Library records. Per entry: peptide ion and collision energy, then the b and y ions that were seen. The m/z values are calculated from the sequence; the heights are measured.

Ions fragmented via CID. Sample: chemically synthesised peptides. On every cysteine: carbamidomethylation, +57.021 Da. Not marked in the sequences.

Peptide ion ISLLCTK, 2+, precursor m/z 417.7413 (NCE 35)
147.113(1) y1, 201.123(35) b2, 248.160(2) y2, 261.141(1) y4++, 314.207(5) b3, 317.683(6) y5++, 361.199(1) y6++, 427.292(1) b4,
521.275(33) y4, 587.322(1) b5, 634.359(100) y5, 688.370(1) b6, 721.391(43) y6

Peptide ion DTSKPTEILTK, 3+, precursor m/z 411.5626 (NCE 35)
147.113(1) y1, 181.126(1) y3++, 217.082(12) b2, 237.668(5) y4++, 248.160(3) y2, 265.134(1) b5++, 302.189(1) y5++, 304.114(1) b3,
315.658(1) b6++, 361.245(14) y3, 380.180(3) b7++, 401.239(2) y7++, 432.209(1) b4, 436.722(2) b8++, 465.287(4) y8++, 474.329(11) y4,
493.264(1) b9++, 508.803(100) y9++, 559.327(3) y10++, 603.371(2) y5, 630.309(1) b6, 704.419(1) y6, 759.352(3) b7, 801.472(5) y7,
872.436(1) b8, 929.567(1) y8, 985.520(1) b9

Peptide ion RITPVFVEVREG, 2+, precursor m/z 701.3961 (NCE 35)
205.082(1) y2, 270.192(1) b2, 361.183(1) y3, 371.240(2) b3, 407.253(2) b7++, 418.219(1) y7++, 460.251(92) y4, 468.293(1) b4,
471.774(1) b8++, 516.280(2) y9++, 521.308(1) b9++, 567.361(7) b5, 589.294(3) y5, 599.359(39) b10++, 623.346(1) y11++, 663.880(16) b11++,
688.362(3) y6, 714.430(10) b6, 813.498(15) b7, 835.431(5) y7, 934.499(2) y8, 942.541(100) b8, 1031.552(13) y9, 1041.609(9) b9,
1132.600(9) y10, 1245.684(13) y11, 1326.753(1) b11

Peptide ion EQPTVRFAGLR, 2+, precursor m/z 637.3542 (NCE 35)
258.108(2) b2, 282.169(1) y5++, 288.203(1) y2, 345.224(2) y3, 355.161(1) b3, 356.193(1) b6++, 360.219(1) y6++, 409.753(1) y7++,
416.262(2) y4, 429.727(1) b7++, 456.209(3) b4, 460.277(1) y8++, 508.804(18) y9++, 550.298(1) b10++, 555.277(6) b5, 572.833(100) y10++,
711.378(2) b6, 719.431(1) y6, 818.500(1) y7, 858.447(2) b7, 919.547(1) y8, 929.484(1) b8, 986.505(1) b9, 1016.600(5) y9,
1099.589(10) b10, 1144.659(5) y10

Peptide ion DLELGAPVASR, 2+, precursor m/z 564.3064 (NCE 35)
175.119(1) y1, 229.118(15) b2, 262.151(4) y2, 265.158(1) y5++, 329.188(1) y7++, 333.188(4) y3, 358.161(37) b3, 385.730(1) y8++,
432.257(1) y4, 450.251(20) y9++, 471.245(54) b4, 506.793(1) y10++, 528.266(17) b5, 529.309(71) y5, 599.304(47) b6, 600.346(32) y6,
657.368(100) y7, 696.356(1) b7, 770.452(41) y8, 795.425(4) b8, 866.462(7) b9, 899.495(11) y9, 953.494(1) b10, 1012.579(1) y10

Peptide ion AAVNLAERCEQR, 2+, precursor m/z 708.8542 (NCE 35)
242.150(2) b3, 303.178(51) y2, 356.193(4) b4, 413.233(1) b8++, 432.220(3) y3, 439.201(1) y6++, 469.277(6) b5, 474.719(2) y7++,
493.248(1) b9++, 531.261(8) y8++, 540.314(3) b6, 588.283(4) y9++, 592.251(21) y4, 621.798(1) b11++, 637.817(6) y10++, 669.357(7) b7,
673.336(3) y11++, 748.352(15) y5, 825.458(11) b8, 877.394(2) y6, 948.432(2) y7, 985.488(7) b9, 1061.516(1) y8, 1114.531(100) b10,
1175.559(1) y9, 1242.590(24) b11, 1274.627(1) y10

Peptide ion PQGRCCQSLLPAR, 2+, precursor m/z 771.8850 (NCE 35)
226.119(4) b2, 246.156(2) y2, 283.140(7) b3, 343.209(57) y3, 380.155(5) b6++, 439.241(23) b4, 444.184(10) b7++, 456.293(32) y4,
487.700(13) b8++, 544.242(22) b9++, 569.377(20) y5, 599.272(14) b5, 630.819(19) y10++, 649.311(18) b11++, 656.409(24) y6, 659.329(43) y11++,
723.359(14) y12++, 759.302(8) b6, 784.468(11) y7, 887.361(15) b7, 944.498(17) y8, 974.393(7) b8, 1087.477(29) b9, 1104.529(43) y9,
1200.561(100) b10, 1260.630(1) y10, 1297.614(2) b11, 1317.651(1) y11, 1368.651(33) b12

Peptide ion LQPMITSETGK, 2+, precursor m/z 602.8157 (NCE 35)
204.134(1) y2, 242.150(23) b2, 261.132(1) y5++, 305.182(1) y3, 339.203(1) b3, 368.198(1) y7++, 433.718(1) y8++, 434.225(1) y4,
470.243(1) b4, 482.244(31) y9++, 521.257(1) y5, 546.274(1) y10++, 583.327(2) b5, 622.304(3) y6, 684.375(1) b6, 735.388(2) y7,
771.407(1) b7, 866.429(1) y8, 900.450(1) b8, 963.482(100) y9, 1001.497(1) b9, 1058.519(1) b10, 1091.540(1) y10

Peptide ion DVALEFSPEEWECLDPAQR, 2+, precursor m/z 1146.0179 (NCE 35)
374.215(1) y3, 399.224(3) b4, 471.267(67) y4, 528.266(6) b5, 586.294(24) y5, 587.769(4) y9++, 652.290(1) y10++, 675.335(11) b6,
699.378(6) y6, 716.812(1) y11++, 762.367(20) b7, 765.338(4) y12++, 808.854(3) y13++, 859.409(36) y7, 859.420(36) b8, 882.388(3) y14++,
946.910(8) y15++, 988.452(28) y8, 988.462(28) b9, 1088.504(1) y18++, 1117.505(12) b10, 1174.531(25) y9, 1303.574(25) y10, 1303.584(25) b11,
1432.616(22) y11, 1432.627(22) b12, 1529.669(100) y12, 1592.657(5) b13, 1616.701(52) y13, 1705.741(20) b14, 1763.769(21) y14, 1820.768(35) b15,
1892.812(6) y15, 1917.821(1) b16, 1988.858(3) b17

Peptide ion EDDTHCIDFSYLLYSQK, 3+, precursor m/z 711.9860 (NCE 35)
245.077(3) b2, 263.137(5) y4++, 275.171(7) y2, 299.609(2) b5++, 360.104(1) b3, 362.203(32) y3, 376.221(11) y6++, 379.624(1) b6++,
457.753(11) y7++, 461.151(3) b4, 501.269(9) y8++, 525.267(86) y4, 567.214(13) b9++, 598.210(22) b5, 632.316(16) y10++, 638.351(74) y5,
688.858(100) y11++, 692.262(49) b11++, 748.804(49) b12++, 751.435(57) y6, 758.241(5) b6, 805.346(46) b13++, 837.403(32) y13++, 871.325(17) b7,
886.877(42) b14++, 914.498(16) y7, 945.441(14) y15++, 986.352(22) b8, 1001.530(11) y8, 1002.954(16) y16++, 1148.599(6) y9, 1220.452(8) b10,
1383.516(4) b11

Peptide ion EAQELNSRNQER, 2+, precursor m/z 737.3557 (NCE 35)
304.162(3) y2, 329.146(5) b3, 395.202(5) y6++, 432.220(8) y3, 452.223(5) y7++, 458.188(6) b4, 508.765(52) y8++, 546.263(26) y4,
571.272(4) b5, 573.286(11) y9++, 637.316(11) y10++, 672.834(100) y11++, 685.315(7) b6, 702.364(4) y5, 772.347(31) b7, 789.396(4) y6,
903.439(2) y7, 928.448(15) b8, 1016.523(2) y8, 1042.491(7) b9, 1145.566(2) y9, 1170.550(6) b10, 1273.624(1) y10, 1299.592(53) b11

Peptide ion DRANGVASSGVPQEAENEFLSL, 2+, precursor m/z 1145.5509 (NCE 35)
332.218(1) y3, 343.172(1) b3, 457.215(1) b4, 479.286(1) y4, 514.237(1) b5, 556.278(1) b12++, 608.329(1) y5, 613.305(4) b6,
620.307(1) b13++, 684.342(5) b7, 720.347(1) b15++, 722.372(1) y6, 771.374(3) b8, 784.869(1) b16++, 841.890(1) b17++, 851.415(1) y7,
858.406(4) b9, 906.411(3) b18++, 915.428(3) b10, 922.452(2) y8, 979.946(7) b19++, 1014.496(100) b11, 1036.488(21) b20++, 1051.494(1) y9,
1080.004(13) b21++, 1088.037(1) y21++, 1111.549(1) b12, 1179.553(1) y10, 1239.608(3) b13, 1276.606(70) y11, 1368.650(6) b14, 1375.674(1) y12,
1432.695(3) y13, 1439.687(4) b15, 1519.728(2) y14, 1568.730(4) b16, 1606.760(3) y15, 1677.797(3) y16, 1682.773(1) b17, 1776.865(1) y17,
1811.815(2) b18, 1833.886(1) y18, 1947.929(1) y19, 1958.884(1) b19

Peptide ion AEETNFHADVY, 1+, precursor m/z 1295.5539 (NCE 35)
431.177(1) b4, 467.214(1) y4, 545.220(1) b5, 604.273(7) y5, 692.289(2) b6, 751.341(3) y6, 829.348(19) b7, 865.384(3) y7,
900.385(24) b8, 966.432(4) y8, 1015.412(42) b9, 1095.474(6) y9, 1114.480(100) b10, 1224.517(1) y10